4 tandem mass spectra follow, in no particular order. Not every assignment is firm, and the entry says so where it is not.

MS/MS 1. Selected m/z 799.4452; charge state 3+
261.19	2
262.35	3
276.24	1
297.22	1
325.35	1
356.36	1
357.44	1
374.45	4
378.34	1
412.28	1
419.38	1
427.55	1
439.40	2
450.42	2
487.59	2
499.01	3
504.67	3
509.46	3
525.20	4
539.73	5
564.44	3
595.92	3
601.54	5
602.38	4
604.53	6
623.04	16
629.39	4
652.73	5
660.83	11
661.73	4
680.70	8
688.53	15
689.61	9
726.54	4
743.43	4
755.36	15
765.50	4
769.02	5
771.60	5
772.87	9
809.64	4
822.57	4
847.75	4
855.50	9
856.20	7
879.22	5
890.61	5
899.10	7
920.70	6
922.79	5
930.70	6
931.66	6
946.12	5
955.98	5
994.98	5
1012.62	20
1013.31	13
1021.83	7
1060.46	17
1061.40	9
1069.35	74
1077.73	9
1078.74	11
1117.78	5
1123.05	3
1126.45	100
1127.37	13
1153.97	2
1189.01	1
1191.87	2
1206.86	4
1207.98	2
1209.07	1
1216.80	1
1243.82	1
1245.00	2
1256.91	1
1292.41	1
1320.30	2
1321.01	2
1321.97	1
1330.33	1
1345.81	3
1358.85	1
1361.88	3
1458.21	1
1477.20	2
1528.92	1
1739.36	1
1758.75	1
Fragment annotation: [(374.45, "y3"), (487.59, "y4"), (564.44, "b6-NH3"), (601.54, "y5"), (660.83, "b13^2"), (680.70, "b7"), (688.53, "y6"), (689.61, "y6+i"), (809.64, "b8"), (922.79, "b9"), (930.70, "y8"), (955.98, "b18^2"), (1077.73, "y9"), (1206.86, "b12"), (1207.98, "b12+i"), (1361.88, "y12")]
Match: KNLAGPVEIIGNIM(ox)EISNLLNK
ID confidence: near certain
Share of listed intensity explained: 16%; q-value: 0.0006; Stretches of unproven order: K1-V7, G11-N12, E15-I16, L20-K22

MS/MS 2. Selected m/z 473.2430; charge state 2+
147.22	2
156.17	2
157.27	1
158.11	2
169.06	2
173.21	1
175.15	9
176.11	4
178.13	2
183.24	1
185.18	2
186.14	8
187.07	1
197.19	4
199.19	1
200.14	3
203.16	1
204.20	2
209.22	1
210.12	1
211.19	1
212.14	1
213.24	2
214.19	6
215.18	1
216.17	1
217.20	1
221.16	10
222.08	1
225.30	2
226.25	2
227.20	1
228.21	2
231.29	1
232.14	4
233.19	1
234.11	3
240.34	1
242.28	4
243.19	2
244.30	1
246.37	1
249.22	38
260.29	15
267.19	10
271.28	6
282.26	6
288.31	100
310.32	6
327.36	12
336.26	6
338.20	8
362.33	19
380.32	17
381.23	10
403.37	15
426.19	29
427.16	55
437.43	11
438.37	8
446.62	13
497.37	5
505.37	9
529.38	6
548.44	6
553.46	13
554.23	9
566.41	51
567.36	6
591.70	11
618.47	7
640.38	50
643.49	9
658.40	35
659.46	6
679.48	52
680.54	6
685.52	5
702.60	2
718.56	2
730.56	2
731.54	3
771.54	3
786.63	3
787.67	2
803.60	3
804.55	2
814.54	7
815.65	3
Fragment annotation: [(175.15, "y1"), (249.22, "b2-H2O"), (267.19, "b2"), (271.28, "y2-NH3"), (288.31, "y2"), (362.33, "b3-H2O"), (380.32, "b3"), (403.37, "y3"), (548.44, "y4-H2O"), (566.41, "y4"), (567.36, "y4+i"), (640.38, "b5-H2O"), (658.40, "b5"), (659.46, "b5+i"), (679.48, "y5"), (680.54, "y5+i"), (771.54, "b6")]
Match: EHIYDLR
ID confidence: likely

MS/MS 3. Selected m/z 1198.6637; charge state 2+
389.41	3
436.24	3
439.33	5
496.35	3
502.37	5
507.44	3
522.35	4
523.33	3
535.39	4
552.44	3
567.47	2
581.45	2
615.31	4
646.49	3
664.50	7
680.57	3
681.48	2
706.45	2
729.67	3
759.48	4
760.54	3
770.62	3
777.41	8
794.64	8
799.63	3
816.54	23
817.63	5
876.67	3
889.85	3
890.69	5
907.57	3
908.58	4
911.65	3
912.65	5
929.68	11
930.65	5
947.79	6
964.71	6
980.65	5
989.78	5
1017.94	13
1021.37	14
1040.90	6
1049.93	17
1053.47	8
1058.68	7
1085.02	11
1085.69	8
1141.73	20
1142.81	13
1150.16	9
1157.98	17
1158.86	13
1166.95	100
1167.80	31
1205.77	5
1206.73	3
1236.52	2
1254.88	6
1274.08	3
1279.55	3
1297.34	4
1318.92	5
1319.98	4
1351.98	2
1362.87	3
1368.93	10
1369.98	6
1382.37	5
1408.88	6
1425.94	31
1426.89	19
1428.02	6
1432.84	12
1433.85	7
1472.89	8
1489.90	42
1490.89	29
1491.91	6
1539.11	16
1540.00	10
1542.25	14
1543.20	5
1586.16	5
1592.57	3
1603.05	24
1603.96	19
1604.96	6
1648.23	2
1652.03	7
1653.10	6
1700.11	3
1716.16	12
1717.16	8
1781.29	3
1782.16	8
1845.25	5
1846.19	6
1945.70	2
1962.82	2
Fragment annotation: [(389.41, "y3"), (436.24, "b5-NH3"), (502.37, "y4"), (535.39, "b6-NH3"), (552.44, "b6"), (664.50, "b7-NH3"), (681.48, "b7"), (729.67, "y6"), (777.41, "b8-NH3"), (794.64, "b8"), (799.63, "y7-NH3"), (816.54, "y7"), (817.63, "y7+i"), (890.69, "b9-NH3"), (907.57, "b9"), (911.65, "y8-H2O"), (912.65, "y8-NH3"), (929.68, "y8"), (930.65, "y8+i"), (964.71, "b10"), (1021.37, "y18^2"), (1049.93, "y19^2"), (1058.68, "y9"), (1085.02, "y20^2"), (1141.73, "y21^2"), (1205.77, "y10"), (1206.73, "y10+i"), (1318.92, "y11"), (1319.98, "y11+i"), (1432.84, "y12"), (1433.85, "y12+i"), (1472.89, "y13-NH3"), (1489.90, "y13"), (1490.89, "y13+i"), (1603.05, "y14"), (1603.96, "y14+i"), (1716.16, "y15"), (1717.16, "y15+i"), (1845.25, "y16"), (1846.19, "y16+i")]
Match: NLAGPVEIIGNIM(ox)EISNLLNKK
ID confidence: near certain
Share of listed intensity explained: 43%; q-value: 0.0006; Stretches of unproven order: P5-V6, N17-L18, N20-K22

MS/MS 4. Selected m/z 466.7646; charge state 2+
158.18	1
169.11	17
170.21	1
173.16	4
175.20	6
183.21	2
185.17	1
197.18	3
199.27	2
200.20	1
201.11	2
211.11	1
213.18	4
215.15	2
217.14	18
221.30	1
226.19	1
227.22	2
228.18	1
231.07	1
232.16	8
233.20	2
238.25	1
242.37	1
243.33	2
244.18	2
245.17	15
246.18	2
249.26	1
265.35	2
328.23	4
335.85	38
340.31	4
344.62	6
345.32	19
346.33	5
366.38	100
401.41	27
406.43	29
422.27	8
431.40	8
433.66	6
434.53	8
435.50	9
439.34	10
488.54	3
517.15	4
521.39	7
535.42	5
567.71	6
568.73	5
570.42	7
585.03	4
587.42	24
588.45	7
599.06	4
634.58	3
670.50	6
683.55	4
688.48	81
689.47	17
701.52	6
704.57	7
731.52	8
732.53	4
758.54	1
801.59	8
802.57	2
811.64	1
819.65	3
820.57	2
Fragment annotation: [(175.20, "y1"), (217.14, "a2"), (232.16, "y2"), (245.17, "b2"), (335.85, "y6-H2O^2"), (345.32, "y3"), (401.41, "y7-H2O^2"), (587.42, "y5"), (670.50, "y6-H2O"), (688.48, "y6"), (689.47, "y6+i"), (701.52, "b6"), (819.65, "y7"), (820.57, "y7+i")]
Match: LMTEILGR
ID confidence: very likely
Share of listed intensity explained: 44%; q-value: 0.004; Stretches of unproven order: E4-I5

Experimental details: The specimen is from Homo sapiens. The digestion used trypsin. The peptides were measured on LTQ Orbitrap Velos. The fragment scans are low resolution (about ±0.5 m/z).